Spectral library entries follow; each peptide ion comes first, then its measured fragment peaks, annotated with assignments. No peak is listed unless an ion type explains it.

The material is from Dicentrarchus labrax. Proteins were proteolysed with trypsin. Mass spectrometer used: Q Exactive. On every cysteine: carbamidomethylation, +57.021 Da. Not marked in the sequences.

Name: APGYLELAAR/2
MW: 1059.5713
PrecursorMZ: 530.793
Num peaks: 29
84.045 5 immonium E-H2O
86.097 100 immonium L/I
102.055 7 immonium E
115.087 6 internal-AA-CO
127.087 5 internal-PG-CO
136.076 29 immonium Y
141.102 26 a2
143.081 6 internal-AA
155.081 17 internal-PG
157.133 31 internal-LA-CO
169.097 13 b2
175.119 14 y1
185.128 29 internal-LA
226.118 10 b3
243.134 4 internal-LE
246.156 4 y2
249.159 5 internal-YL-CO
277.154 4 internal-YL
317.193 9 y3
318.144 15 internal-PGY
361.188 9 a4
389.181 3 b4
430.277 14 y4
431.228 4 internal-PGYL
495.274 23 y9 2+
559.318 29 y5
672.403 34 y6
835.465 10 y7
892.487 30 y8
Certainty: 99%

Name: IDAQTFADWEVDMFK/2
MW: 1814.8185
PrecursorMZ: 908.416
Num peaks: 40
129.102 19 y1-H2O
130.086 11 y1-NH3
147.113 24 y1
159.077 10 internal-DA-CO
159.092 17 immonium W
187.071 21 internal-DA
200.103 33 internal-AQ
201.123 25 a2
212.103 21 internal-QT-H2O
221.129 14 internal-TF-CO
229.118 100 b2
230.113 10 internal-QT
231.113 9 internal-TF-H2O
247.075 9 internal-DM
249.124 14 internal-TF
283.140 12 internal-AQT-H2O
294.181 34 y2
300.156 37 b3
301.150 11 internal-AQT
302.115 15 internal-DW
315.130 23 internal-DAQ
334.140 11 internal-FAD
416.179 9 internal-DAQT
425.221 37 y3
428.215 11 b4
431.156 12 internal-DWE
435.188 7 internal-TFAD
502.193 10 internal-ADWE
511.252 10 b5-H2O
529.263 9 b5
530.225 12 internal-DWEV
540.249 58 y4
639.318 40 y5
768.359 33 y6
954.439 50 y7
1069.466 56 y8
1140.503 71 y9
1287.572 67 y10
1388.620 58 y11
1499.659 8 y12-NH3
Certainty: 99%

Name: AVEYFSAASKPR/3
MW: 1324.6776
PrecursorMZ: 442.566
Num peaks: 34
102.055 12 immonium E
120.081 53 immonium F
131.082 4 internal-SA-CO
136.076 39 immonium Y
143.118 100 a2
159.076 4 internal-SA
171.113 31 b2
175.119 21 y1
201.123 4 internal-VE-CO
207.113 5 internal-FS-CO
212.103 4 internal-SAA-H2O
216.134 4 internal-SK
217.097 8 internal-FS-H2O
229.118 4 internal-VE
230.113 3 internal-SAA
235.107 6 internal-FS
255.145 4 y2-NH3
265.118 41 internal-EY-CO
272.171 14 y2
275.102 5 internal-EY-H2O
279.671 3 y5 2+
293.113 14 internal-EY
315.189 5 y6 2+
358.705 9 y7 2+
400.266 6 y3
432.240 9 y8 2+
487.298 20 y4
513.772 5 y9 2+
558.336 35 y5
569.286 5 y10-H2O 2+
578.294 3 y10 2+
629.372 29 y6
716.404 61 y7
863.472 30 y8
Certainty: 99%

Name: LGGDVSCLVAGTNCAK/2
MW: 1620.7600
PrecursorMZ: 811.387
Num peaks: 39
129.102 6 y1-H2O
143.118 5 a2
147.113 5 y1
169.097 4 internal-VS-H2O
171.113 17 b2
187.108 6 internal-VS
213.160 5 internal-LV
216.098 11 internal-TN
218.150 6 y2
228.134 8 b3
230.077 12 internal-GGD
248.070 6 internal-SC
274.121 5 internal-CL
329.145 18 internal-GGDV
343.161 47 b4
361.154 11 y3-NH3
378.180 16 y3
414.234 24 a5
442.232 10 b5
460.221 7 internal-VSCL
475.197 6 y4-NH3
492.223 17 y4
511.252 4 b6-H2O
593.270 13 y5
632.276 4 y6-H2O
650.292 58 y6
671.277 5 b7-H2O
689.290 7 b7
703.315 7 y7-H2O
704.302 7 y7-NH3
721.329 100 y7
784.365 4 b8-H2O
802.378 8 b8
820.397 62 y8
933.480 29 y9
1093.510 25 y10
1163.525 5 y11-NH3
1180.543 53 y11
1279.612 7 y12
Certainty: 99%